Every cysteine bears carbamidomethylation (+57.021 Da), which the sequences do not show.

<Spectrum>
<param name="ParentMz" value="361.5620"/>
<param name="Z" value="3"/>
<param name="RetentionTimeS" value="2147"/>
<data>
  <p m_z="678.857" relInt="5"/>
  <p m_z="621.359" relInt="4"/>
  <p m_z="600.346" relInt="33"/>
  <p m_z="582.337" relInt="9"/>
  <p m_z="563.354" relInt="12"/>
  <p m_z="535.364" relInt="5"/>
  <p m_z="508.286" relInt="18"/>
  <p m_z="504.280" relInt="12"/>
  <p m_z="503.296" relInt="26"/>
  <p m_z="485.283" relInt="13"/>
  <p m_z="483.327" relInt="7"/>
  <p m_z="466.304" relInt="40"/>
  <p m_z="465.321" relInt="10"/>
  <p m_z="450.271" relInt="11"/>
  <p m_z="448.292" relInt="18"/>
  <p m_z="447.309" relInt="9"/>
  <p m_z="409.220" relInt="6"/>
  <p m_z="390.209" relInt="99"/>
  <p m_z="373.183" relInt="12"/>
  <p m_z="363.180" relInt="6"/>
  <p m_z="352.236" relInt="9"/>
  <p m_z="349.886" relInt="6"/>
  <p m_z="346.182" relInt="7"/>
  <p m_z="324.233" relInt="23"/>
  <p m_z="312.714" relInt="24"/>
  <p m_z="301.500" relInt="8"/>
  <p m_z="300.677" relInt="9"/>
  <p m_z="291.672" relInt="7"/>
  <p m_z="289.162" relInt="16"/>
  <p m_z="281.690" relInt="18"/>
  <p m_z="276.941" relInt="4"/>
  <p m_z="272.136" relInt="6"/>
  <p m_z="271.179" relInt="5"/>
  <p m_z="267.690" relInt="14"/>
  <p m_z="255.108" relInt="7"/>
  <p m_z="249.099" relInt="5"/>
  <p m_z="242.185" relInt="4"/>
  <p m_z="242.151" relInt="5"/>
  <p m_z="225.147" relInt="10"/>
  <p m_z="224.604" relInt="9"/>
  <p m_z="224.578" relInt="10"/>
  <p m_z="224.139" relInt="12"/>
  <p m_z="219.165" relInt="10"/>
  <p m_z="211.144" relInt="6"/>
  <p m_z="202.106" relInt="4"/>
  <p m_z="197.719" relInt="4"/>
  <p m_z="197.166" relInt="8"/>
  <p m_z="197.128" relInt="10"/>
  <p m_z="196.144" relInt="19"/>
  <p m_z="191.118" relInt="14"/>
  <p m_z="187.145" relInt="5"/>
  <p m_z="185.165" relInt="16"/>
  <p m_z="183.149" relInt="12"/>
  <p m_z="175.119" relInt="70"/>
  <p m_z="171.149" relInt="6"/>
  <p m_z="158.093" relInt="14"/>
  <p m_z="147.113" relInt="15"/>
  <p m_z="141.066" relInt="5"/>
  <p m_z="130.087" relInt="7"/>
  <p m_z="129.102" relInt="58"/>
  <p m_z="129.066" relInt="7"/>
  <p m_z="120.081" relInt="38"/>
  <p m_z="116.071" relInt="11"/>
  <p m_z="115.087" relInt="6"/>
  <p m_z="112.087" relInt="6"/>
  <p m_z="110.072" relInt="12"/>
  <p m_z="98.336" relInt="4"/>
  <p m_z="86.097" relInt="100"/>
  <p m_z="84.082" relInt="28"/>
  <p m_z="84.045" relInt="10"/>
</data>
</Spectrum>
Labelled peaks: 175.12: y1 +R | 289.16: y2 +N | 390.21: y3 +T | 503.30: y4 +L | 600.35: y5 +P | 300.68: y5^2 | 242.15: b2 +QI | 483.33: b4 +KL | 158.09: y1-NH3 | 272.14: y2-NH3 | 373.18: y3-NH3 | 485.28: y4-H2O | 582.34: y5-H2O | 291.67: y5-H2O^2 | 224.14: b2-H2O | 352.24: b3-H2O | 465.32: b4-H2O | 466.30: b4-NH3 | 563.35: b5-NH3 | 281.69: b5-H2O^2 | 183.15: internal LP-CO | 211.14: internal LP | 242.19: internal IK | 84.05: immonium Q-NH3 | 84.08: immonium K-NH3 | 86.10: immonium L/I | 112.09: immonium R-NH3
Rank 1: QIKLPLTNR, probability 0.99
Formula: C48H87N15O13 | Theoretical neutral mass: 1081.6608 Da | Matched intensity: 55% | Backbone bonds with an ion: 6 of 8 | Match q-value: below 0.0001 | Measured neutral mass: 1081.664 Da | Order not fixed by the main ion series: Q1-I2, K3-L4

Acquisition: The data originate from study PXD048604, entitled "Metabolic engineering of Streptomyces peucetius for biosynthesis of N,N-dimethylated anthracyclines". Taxonomy: Streptomyces peucetius subsp. caesius. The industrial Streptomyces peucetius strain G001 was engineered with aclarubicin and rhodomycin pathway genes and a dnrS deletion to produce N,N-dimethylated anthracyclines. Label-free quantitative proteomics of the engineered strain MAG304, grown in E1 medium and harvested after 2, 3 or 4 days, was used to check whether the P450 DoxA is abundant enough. The digesting enzyme was trypsin. Instrument = Q Exactive HF; fragmentation = HCD.